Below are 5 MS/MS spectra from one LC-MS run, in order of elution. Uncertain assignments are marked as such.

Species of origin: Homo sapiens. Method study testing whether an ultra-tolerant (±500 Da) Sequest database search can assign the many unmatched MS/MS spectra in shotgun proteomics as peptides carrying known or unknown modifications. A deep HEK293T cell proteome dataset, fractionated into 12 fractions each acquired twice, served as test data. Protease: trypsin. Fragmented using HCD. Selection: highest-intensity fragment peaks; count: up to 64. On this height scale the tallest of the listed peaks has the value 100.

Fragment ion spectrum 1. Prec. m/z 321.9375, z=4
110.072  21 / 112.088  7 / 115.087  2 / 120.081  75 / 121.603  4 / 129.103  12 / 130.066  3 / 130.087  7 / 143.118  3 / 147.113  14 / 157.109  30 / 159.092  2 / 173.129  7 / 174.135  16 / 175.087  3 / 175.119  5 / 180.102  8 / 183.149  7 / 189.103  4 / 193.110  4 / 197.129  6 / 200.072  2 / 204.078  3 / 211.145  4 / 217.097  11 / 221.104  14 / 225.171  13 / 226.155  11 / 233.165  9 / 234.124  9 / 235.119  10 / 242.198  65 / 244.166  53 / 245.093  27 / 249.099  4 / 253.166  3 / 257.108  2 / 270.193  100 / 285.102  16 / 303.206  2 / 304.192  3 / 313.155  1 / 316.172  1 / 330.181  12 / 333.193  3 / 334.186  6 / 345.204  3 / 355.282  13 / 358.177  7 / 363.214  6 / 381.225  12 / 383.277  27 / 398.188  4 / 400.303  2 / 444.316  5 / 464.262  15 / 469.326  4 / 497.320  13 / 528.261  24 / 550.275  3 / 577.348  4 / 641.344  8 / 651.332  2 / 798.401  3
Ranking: {"RILNFLM(+15.99)HPK": "99%"}
Mods: oxidation on M7; Formula: C59H97N17O13S; Mass error: +2.8 ppm; Cleavages seen: 8 of 9; Protein: Protein DEK (DEK, P35659); Neutral mass: 1283.721 Da; Stretches of unproven order: R1-I2
Marked peaks:
  147.11 y1 +K
  244.17 y2 +P
  381.23 y3 +H
  528.26 y4 +M(+15.99)
  641.34 y5 +L
  270.19 b2 +RI
  383.28 b3 +L
  497.32 b4 +N
  129.10 y1-H2O
  130.09 y1-NH3
  226.16 y2-H2O
  363.21 y3-H2O
  464.26 y4-CH4SO
  577.35 y5-CH4SO
  253.17 b2-NH3
  242.20 a2
  355.28 a3
  469.33 a4
  235.12 internal HP
  257.11 internal M(+15.99)H-CO
  285.10 internal M(+15.99)H
  398.19 internal LM(+15.99)H
  110.07 imm. H
  112.09 imm. R-NH3
  120.08 imm. F

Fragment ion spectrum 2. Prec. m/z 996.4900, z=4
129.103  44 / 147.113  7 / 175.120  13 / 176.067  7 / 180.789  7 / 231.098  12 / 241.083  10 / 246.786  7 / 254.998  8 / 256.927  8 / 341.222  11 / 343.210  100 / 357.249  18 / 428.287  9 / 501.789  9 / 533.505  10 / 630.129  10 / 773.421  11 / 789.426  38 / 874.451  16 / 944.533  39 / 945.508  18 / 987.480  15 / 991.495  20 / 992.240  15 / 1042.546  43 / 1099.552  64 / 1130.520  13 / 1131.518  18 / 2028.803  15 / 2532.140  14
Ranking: {"EEATKEEEAIKEEVVKEPKDEAQNEGPATESEAPLK picked at isotope +1": "60%"}
Neutral mass: 3981.931 Da (M+1 peak)
Marked peaks:
  147.11 y1 +K
  357.25 y3 +PL
  428.29 y4 +A
  874.45 y8
  1042.55 y10 +PA
  1099.55 y11 +G
  1130.52 b10
  129.10 y1-H2O
  241.08 b2-H2O
  231.10 a2
  1131.52 b10 iso1

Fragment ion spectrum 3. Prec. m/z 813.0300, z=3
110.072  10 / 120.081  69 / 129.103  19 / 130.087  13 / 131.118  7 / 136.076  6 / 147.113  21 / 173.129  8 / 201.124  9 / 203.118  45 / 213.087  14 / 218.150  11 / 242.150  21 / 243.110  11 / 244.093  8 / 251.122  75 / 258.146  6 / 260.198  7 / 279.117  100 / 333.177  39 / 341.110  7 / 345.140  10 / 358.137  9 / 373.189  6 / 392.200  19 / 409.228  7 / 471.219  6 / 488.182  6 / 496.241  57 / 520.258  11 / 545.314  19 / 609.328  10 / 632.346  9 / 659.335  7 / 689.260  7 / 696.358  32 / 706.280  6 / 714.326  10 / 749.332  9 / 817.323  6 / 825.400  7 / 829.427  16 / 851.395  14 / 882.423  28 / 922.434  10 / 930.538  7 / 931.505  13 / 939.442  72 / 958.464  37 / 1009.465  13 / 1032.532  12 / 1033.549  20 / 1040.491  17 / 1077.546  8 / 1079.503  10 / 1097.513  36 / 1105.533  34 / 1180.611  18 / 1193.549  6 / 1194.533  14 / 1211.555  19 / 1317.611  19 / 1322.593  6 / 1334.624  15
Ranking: {"FMIQGGDFSN(+0.98)QNGTGGESIYGEK": "50%", "FMIQGGDFSNQNGTGGESIYGEK picked at isotope +1": "25%", "FMIQGGDFSNQ(+0.98)NGTGGESIYGEK": "15%"}
Protein: Peptidyl-prolyl cis-trans isomerase D (PPID, Q08752); Neutral mass: 2436.068 Da
Marked peaks (first sequence):
  147.11 y1 +K
  333.18 y3 +GE
  496.24 y4 +Y
  609.33 y5 +I
  696.36 y6 +S
  825.40 y7 +E
  882.42 y8 +G
  939.44 y9 +G
  1040.49 y10 +T
  1097.51 y11 +G
  1211.56 y12 +N
  279.12 b2 +FM
  392.20 b3 +I
  520.26 b4 +Q
  749.33 b7 +GGD
  129.10 y1-H2O
  130.09 y1-NH3
  258.15 y2-H2O
  1079.50 y11-H2O
  1193.55 y12-H2O
  1194.53 y12-NH3
  1322.59 y13-NH3
  251.12 a2
  173.13 internal SI-CO
  201.12 internal SI
  242.15 internal IQ
  243.11 internal QN
  244.09 internal N(+0.98)Q
  345.14 internal TGGE
  358.14 internal N(+0.98)QN
  373.19 internal MIQ
  120.08 imm. F
  136.08 imm. Y

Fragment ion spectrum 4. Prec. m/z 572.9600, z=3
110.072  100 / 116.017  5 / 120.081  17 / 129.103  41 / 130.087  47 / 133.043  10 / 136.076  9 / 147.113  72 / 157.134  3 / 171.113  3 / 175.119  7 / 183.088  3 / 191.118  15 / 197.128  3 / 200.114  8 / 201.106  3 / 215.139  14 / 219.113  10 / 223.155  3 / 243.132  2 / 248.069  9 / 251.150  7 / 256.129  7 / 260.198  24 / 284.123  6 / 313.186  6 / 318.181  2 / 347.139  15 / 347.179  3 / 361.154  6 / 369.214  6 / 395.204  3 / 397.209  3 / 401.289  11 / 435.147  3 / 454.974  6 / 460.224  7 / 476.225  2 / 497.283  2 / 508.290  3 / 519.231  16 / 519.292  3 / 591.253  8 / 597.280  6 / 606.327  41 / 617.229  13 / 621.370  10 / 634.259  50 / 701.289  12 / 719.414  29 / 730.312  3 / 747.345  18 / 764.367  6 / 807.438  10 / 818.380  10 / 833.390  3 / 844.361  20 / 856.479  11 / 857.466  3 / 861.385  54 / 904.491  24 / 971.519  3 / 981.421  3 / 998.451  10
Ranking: {"(+43.01)-RFGDDLNHISC(+57.02)VIK": "90%"}
Mods: carbamylation on the N-terminus and carbamidomethylation on C11; Formula: C73H117N23O23S; Mass error: +9.8 ppm; Cleavages seen: 11 of 13; Protein: BPTF-associated chromatin complex component 1 (BACC1, Q8IXM2); Neutral mass: 1715.858 Da; Stretches of unproven order: G3-D4, C11-V12
Marked peaks:
  147.11 y1 +K
  260.20 y2 +I
  519.29 y4 +C(+57.02)V
  606.33 y5 +S
  719.41 y6 +I
  856.48 y7 +H
  200.11 b1 +(+43.01)-R
  347.18 b2 +F
  519.23 b4 +GD
  634.26 b5 +D
  747.35 b6 +L
  861.39 b7 +N
  998.45 b8 +H
  129.10 y1-H2O
  130.09 y1-NH3
  617.23 b5-NH3
  730.31 b6-NH3
  844.36 b7-NH3
  981.42 b8-NH3
  833.39 a7
  223.16 internal HI-CO
  248.07 internal SC(+57.02)
  251.15 internal HI
  347.14 internal SC(+57.02)V
  361.15 internal ISC(+57.02)
  460.22 internal ISC(+57.02)V
  110.07 imm. H
  120.08 imm. F
  133.04 imm. C(cam)

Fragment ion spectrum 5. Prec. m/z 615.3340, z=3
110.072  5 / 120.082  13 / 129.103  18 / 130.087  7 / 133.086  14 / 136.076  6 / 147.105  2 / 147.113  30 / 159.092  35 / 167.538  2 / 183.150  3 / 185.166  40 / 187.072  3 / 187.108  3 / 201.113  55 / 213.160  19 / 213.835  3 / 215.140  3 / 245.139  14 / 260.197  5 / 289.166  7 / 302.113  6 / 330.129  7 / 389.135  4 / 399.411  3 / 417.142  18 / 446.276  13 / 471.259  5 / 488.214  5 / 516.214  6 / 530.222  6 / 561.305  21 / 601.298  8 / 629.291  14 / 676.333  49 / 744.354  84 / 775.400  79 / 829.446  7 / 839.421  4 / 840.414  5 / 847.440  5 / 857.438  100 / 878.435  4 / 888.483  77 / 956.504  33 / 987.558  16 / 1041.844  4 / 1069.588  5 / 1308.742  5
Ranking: {"KVQSDGQ(+0.98)IVLVDDWIK": "50%", "KVQ(+0.98)SDGQIVLVDDWIK": "45%"}
The peaks do not settle the modification site.
Protein: ATP-dependent RNA helicase A (DHX9, Q08211); Neutral mass: 1842.980 Da
Marked peaks (first sequence):
  147.11 y1 +K
  260.20 y2 +I
  446.28 y3 +W
  561.31 y4 +D
  676.33 y5 +D
  775.40 y6 +V
  888.48 y7 +L
  987.56 y8 +V
  744.35 b7
  857.44 b8 +I
  956.50 b9 +V
  1069.59 b10 +L
  129.10 y1-H2O
  130.09 y1-NH3
  839.42 b8-H2O
  840.41 b8-NH3
  829.45 a8
  185.17 internal IV-CO
  187.07 internal GQ(+0.98)
  213.16 internal IV
  302.11 internal DW
  330.13 internal VDD
  417.14 internal DDW
  516.21 internal VDDW
  530.22 internal DDWI
  159.09 imm. W